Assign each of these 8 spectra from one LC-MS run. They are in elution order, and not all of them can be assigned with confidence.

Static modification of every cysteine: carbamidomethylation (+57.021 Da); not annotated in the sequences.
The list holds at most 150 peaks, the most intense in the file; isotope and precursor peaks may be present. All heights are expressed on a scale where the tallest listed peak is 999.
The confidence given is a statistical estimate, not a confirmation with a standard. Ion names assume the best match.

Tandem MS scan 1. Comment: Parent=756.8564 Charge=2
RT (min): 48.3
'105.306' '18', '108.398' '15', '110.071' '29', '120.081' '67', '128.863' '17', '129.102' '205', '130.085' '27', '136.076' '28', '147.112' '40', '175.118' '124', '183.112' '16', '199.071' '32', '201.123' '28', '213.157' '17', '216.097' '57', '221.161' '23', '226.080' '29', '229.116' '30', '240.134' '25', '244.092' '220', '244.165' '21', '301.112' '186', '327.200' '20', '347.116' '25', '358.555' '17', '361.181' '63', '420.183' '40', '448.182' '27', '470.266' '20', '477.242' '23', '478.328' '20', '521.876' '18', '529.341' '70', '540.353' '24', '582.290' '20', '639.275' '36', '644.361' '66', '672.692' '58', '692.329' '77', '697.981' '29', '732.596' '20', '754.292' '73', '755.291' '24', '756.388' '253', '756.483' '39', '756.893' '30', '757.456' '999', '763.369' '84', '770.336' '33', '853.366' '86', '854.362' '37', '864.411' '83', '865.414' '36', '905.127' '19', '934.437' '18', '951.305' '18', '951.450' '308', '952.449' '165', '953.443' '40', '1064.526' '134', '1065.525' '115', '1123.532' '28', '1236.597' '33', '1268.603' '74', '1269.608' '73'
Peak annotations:
- 175.12: y1+
- 477.24: y4+
- 692.33: y6+
- 763.37: y7+
- 864.41: y8+
- 951.45: y9+
- 1064.53: y10+
- 1268.60: y12+
- 244.09: b2+
- 301.11: b3+
- 448.18: b4+
- 226.08: b2-H2O+
- 216.10: a2+
- 420.18: a4+
- 183.11: int(IS-H2O)
- 201.12: int(IS)
- 120.08: imm F
- 865.41: y8+ 13C
- 952.45: y9+ 13C
- 1065.53: y10+ 13C
- 1269.61: y12+ 13C
Rank 1: NEGFISTASQSQSR selected as M+1
How sure: confident, 99%
Also possible: n/a
Protein match: peptidylprolyl isomerase (MEDL_49013, A0A8S3TYQ9) | Taxon: Mytilus edulis

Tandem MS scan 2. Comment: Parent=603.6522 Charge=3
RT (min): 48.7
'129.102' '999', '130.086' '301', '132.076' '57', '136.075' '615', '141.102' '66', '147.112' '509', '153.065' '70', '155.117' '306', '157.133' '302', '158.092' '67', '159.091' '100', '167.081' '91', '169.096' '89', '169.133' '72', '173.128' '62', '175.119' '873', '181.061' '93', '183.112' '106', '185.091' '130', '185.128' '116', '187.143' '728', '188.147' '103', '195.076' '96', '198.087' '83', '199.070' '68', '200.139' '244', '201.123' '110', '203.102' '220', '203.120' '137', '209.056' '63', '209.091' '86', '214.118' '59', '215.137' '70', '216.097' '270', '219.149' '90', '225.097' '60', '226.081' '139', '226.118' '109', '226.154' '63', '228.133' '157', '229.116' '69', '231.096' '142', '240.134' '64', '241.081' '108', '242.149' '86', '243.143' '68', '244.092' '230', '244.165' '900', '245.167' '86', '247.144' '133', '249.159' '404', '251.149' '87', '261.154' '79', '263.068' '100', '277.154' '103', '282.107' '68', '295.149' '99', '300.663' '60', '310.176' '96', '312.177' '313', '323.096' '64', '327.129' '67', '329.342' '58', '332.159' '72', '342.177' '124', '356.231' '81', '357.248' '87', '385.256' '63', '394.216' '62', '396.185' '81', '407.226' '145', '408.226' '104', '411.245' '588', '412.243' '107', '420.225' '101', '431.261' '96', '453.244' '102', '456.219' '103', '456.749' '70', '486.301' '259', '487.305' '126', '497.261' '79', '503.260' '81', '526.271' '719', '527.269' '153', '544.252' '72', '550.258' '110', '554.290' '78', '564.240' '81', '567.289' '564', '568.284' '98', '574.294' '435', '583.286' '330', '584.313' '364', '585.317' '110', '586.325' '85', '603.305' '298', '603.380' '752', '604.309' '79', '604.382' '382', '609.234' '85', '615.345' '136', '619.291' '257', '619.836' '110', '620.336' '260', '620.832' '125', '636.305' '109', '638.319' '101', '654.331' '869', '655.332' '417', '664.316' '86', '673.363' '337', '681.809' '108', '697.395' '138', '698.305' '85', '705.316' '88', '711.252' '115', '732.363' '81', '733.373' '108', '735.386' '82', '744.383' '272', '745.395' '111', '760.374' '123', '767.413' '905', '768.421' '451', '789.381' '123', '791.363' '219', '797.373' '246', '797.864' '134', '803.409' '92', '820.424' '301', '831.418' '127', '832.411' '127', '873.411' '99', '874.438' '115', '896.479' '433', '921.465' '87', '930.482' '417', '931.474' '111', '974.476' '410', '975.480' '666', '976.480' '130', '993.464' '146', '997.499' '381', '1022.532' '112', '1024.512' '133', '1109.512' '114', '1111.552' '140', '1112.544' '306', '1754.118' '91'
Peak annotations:
- 175.12: y1+
- 312.18: y2+
- 411.25: y3+
- 526.27: y4+
- 654.33: y5+
- 767.41: y6+
- 997.50: y8+
- 1111.55: y9+
- 243.14: b2+
- 356.23: b3+
- 584.31: b5+
- 697.40: b6+
- 456.75: b8++
- 158.09: y1-NH3+
- 295.15: y2-NH3+
- 394.22: y3-NH3+
- 831.42: y14-H2O++
- 226.12: b2-NH3+
- 453.24: b4-NH3+
- 567.29: b5-NH3+
- 1024.51: b9-NH3+
- 342.18: int(NLN)
- 456.22: int(NLNN)
- 585.32: b5+ 13C
- 586.33: b5+ 13C2
- 655.33: y5+ 13C
- 768.42: y6+ 13C
Rank 1: KNLNNINTELQDVHR selected as M+1
How sure: confident, 98%
Also possible: n/a
Protein match: SEC22 (MEDL_54080, A0A8S3UHH1) | Taxon: Mytilus edulis

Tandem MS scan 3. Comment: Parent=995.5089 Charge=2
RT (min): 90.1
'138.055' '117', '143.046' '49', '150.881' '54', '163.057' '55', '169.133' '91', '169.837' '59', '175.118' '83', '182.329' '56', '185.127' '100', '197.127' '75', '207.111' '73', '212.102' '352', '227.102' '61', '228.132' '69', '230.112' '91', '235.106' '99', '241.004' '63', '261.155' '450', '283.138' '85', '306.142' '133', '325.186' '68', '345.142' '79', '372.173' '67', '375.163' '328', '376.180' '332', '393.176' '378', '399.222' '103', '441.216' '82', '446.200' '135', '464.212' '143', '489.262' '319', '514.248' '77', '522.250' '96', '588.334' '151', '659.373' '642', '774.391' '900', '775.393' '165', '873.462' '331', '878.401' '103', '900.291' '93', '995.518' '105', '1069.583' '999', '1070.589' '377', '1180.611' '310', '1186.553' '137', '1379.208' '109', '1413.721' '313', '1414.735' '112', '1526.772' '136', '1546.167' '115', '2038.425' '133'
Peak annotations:
- 261.16: y2+
- 376.18: y3+
- 489.26: y4+
- 588.33: y5+
- 659.37: y6+
- 774.39: y7+
- 873.46: y8+
- 1069.58: y10+
- 1413.72: y13+
- 1526.77: y14+
- 230.11: b3+
- 393.18: b4+
- 464.21: b5+
- 1180.61: y11-NH3+
- 212.10: b3-H2O+
- 375.16: b4-H2O+
- 446.20: b5-H2O+
- 169.13: int(PV-CO)
- 185.13: int(AL)
- 197.13: int(PV)
- 207.11: int(AY-CO)
- 235.11: int(AY)
- 306.14: int(AYA)
- 325.19: int(QPV)
- 399.22: int(N(deam)AVI)
- 775.39: y7+ 13C
- 1070.59: y10+ 13C
- 1414.74: y13+ 13C
Rank 1: ASAYALTDQPVVN(deam)AVIDNK
How sure: confident, 99%
Also possible: n/a
Protein match: Dihydrolipoyllysine-residue succinyltransferase component of 2-oxoglutarate dehydrogenase complex, mitochondrial (MEDL_41700, A0A8S3TBG8) | Taxon: Mytilus edulis

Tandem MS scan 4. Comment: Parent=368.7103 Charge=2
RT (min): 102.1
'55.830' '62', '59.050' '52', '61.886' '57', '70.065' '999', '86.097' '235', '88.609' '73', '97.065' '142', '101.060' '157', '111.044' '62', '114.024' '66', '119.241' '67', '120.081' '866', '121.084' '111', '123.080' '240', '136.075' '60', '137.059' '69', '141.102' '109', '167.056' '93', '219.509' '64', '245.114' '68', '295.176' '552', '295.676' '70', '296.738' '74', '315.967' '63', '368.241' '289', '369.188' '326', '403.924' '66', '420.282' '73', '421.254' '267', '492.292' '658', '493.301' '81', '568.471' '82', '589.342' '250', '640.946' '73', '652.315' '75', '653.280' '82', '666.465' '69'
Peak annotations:
- 421.25: y3+
- 492.29: y4+
- 120.08: imm F
- 121.08: imm F 13C
Rank 1: GSVAFVR selected as M+1
How sure: doubtful, 35%
Also possible: n/a

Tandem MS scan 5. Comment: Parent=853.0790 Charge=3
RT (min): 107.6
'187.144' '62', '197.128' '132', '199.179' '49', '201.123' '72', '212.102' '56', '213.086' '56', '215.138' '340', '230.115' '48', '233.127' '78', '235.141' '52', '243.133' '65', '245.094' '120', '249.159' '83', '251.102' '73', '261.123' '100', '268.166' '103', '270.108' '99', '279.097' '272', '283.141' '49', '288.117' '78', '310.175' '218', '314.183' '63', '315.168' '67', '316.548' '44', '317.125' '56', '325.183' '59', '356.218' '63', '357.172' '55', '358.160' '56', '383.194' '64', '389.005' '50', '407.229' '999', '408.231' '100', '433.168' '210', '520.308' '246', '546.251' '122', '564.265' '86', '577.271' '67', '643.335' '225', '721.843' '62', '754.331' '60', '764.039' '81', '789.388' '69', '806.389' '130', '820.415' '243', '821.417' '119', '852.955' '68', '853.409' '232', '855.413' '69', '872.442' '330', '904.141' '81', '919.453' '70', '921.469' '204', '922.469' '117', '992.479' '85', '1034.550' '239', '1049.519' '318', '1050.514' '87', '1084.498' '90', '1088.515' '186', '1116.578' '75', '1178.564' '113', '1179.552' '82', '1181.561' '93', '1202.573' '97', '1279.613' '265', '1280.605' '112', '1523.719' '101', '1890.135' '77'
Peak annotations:
- 310.18: y2+
- 407.23: y3+
- 520.31: y4+
- 820.42: y7+
- 921.47: y8+
- 1049.52: y10+
- 1178.56: y11+
- 1279.61: y12+
- 1523.72: y14+
- 279.10: b2+
- 564.27: b5+
- 806.39: b7+
- 433.17: b4-H2O+
- 546.25: b5-H2O+
- 251.10: a2+
- 187.14: int(TL-CO)
- 197.13: int(TL-H2O)
- 212.10: int(NP)
- 215.14: int(TL)
- 233.13: int(PY-CO)
- 243.13: int(IE)
- 245.09: int(PM(ox))
- 261.12: int(PY)
- 270.11: int(DAT-H2O)
- 288.12: int(DAT)
- 325.18: int(INP)
- 356.22: int(LIE)
- 408.23: y3+ 13C
- 821.42: y7+ 13C
- 922.47: y8+ 13C
- 1050.51: y10+ 13C
- 1280.61: y12+ 13C
Rank 1: YDATLIEINPM(ox)TEGATGQDIPYK selected as M+1
How sure: fairly confident, 95%
Also possible: n/a
Protein match: LSC2 (MEDL_37674, A0A8S3T1M2) | Taxon: Mytilus edulis

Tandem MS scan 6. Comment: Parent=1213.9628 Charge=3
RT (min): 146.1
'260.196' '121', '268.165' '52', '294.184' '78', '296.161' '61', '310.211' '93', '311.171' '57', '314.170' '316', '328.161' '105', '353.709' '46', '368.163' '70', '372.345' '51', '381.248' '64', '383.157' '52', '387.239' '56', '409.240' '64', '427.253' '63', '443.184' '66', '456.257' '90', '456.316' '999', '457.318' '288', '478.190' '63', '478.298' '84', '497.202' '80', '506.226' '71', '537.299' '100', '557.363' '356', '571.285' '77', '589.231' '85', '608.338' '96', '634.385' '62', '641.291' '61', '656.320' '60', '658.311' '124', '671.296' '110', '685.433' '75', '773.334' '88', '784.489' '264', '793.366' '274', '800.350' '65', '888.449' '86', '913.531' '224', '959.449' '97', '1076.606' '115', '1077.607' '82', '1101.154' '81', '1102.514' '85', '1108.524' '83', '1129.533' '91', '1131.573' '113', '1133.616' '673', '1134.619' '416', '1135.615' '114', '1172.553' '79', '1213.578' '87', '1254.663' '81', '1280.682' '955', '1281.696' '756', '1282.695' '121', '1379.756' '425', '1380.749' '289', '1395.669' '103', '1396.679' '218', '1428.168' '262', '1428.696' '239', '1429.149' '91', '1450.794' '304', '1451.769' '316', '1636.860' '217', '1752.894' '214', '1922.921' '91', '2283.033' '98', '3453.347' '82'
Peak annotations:
- 260.20: y2+
- 456.32: y4+
- 557.36: y5+
- 784.49: y7+
- 913.53: y8+
- 1076.61: y9+
- 1133.62: y10+
- 1280.68: y11+
- 1379.76: y12+
- 1450.79: y13+
- 1636.86: y14+
- 314.17: b3+
- 427.25: b4+
- 1131.57: b10+
- 1428.17: b25++
- 296.16: b3-H2O+
- 409.24: b4-H2O+
- 537.30: b5-H2O+
- 608.34: b6-H2O+
- 310.21: int(PVL)
- 328.16: int(NNV)
- 443.18: int(NNVD)
- 456.26: int(KNNV)
- 478.19: int(AYNE)
- 497.20: int(FGYE)
- 506.23: int(YNEV)
- 457.32: y4+ 13C
- 1077.61: y9+ 13C
- 1134.62: y10+ 13C
- 1135.62: y10+ 13C2
- 1281.70: y11+ 13C
- 1282.70: y11+ 13C2
- 1380.75: y12+ 13C
Rank 1: EALLQAYNEVVSDKNNVDWAVFGYEVQTPVLK selected as M+1
How sure: fairly confident, 85%
Also possible: n/a
Protein match: DBNL (MEDL_67704, A0A8S3VMV7) | Taxon: Mytilus edulis

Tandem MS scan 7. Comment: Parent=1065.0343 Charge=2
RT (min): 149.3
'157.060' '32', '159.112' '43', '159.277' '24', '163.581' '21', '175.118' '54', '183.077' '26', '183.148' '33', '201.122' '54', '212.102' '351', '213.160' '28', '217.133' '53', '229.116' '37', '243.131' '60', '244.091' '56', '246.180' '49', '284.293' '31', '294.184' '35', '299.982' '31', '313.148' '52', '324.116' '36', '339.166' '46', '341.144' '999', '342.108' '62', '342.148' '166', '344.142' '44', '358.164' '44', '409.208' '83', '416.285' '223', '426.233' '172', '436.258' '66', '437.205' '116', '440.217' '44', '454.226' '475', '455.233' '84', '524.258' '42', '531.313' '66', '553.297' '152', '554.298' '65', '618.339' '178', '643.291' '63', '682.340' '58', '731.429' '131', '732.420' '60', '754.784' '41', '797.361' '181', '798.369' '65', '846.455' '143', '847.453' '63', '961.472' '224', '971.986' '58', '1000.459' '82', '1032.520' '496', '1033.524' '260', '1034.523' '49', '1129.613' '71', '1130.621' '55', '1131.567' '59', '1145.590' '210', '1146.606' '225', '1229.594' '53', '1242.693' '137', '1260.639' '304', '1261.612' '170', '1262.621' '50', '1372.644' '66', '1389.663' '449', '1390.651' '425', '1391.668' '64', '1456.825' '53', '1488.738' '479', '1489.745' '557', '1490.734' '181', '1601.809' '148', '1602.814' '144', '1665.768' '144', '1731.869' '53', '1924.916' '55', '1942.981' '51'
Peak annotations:
- 246.18: y2+
- 416.29: y4+
- 531.31: y5+
- 618.34: y6+
- 731.43: y7+
- 846.46: y8+
- 961.47: y9+
- 1032.52: y10+
- 1145.59: y11+
- 1260.64: y12+
- 1389.66: y13+
- 1488.74: y14+
- 1601.81: y15+
- 1372.64: y13-NH3+
- 1924.92: y18-NH3+
- 159.11: a2+
- 341.14: int(PNE)
- 344.14: int(VED)
- 454.23: int(PNEI)
- 553.30: int(PNEIV)
- 682.34: int(PNEIVE)
- 342.15: int(PNE) 13C
- 455.23: int(PNEI) 13C
- 554.30: int(PNEIV) 13C
- 847.45: y8+ 13C
- 1033.52: y10+ 13C
- 1034.52: y10+ 13C2
- 1489.75: y14+ 13C
- 1602.81: y15+ 13C
Rank 1: SVPNEIVEDIADDISDGIVK selected as M+1
How sure: leaning, 65%
Also possible: SVPN(deam)EIVEDIADDISDGIVK - doubtful, 30%
Protein match: peptidylprolyl isomerase (MEDL_14787, A0A8S3QSY8) | Taxon: Mytilus edulis

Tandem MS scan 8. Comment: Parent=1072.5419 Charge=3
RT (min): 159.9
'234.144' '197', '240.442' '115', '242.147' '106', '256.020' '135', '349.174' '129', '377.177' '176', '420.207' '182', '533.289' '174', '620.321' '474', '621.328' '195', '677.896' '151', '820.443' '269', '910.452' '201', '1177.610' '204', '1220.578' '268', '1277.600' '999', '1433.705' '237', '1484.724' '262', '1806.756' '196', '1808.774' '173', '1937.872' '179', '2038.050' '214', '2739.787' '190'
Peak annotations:
- 234.14: y2+
- 349.17: y3+
- 420.21: y4+
- 533.29: y5+
- 620.32: y6+
- 820.44: y8+
- 1177.61: y11+
- 1937.87: y17+
- 242.15: b2+
- 2038.05: b18+
- 1806.76: y16-H2O+
- 621.33: y6+ 13C
Rank 1: QLPTVLDGIVQLIQDEDCDLESLSLADSK selected as M+1
How sure: fairly confident, 90%
Also possible: n/a
Protein match: LRRC16 (MEDL_34273, A0A8S3SGV3) | Taxon: Mytilus edulis

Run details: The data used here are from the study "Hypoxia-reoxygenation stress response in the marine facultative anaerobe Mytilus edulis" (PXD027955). The sample was obtained from Mytilus edulis. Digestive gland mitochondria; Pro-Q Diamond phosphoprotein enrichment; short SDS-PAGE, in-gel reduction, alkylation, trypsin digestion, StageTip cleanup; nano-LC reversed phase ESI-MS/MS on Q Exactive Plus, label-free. Recorded for this sample: material: digestive gland mitochondria; extract: phosphoprotein enrichment; treatment: hypoxia-reoxygenation (10 min anoxia, 15 min reoxygenation). Digestion: trypsin.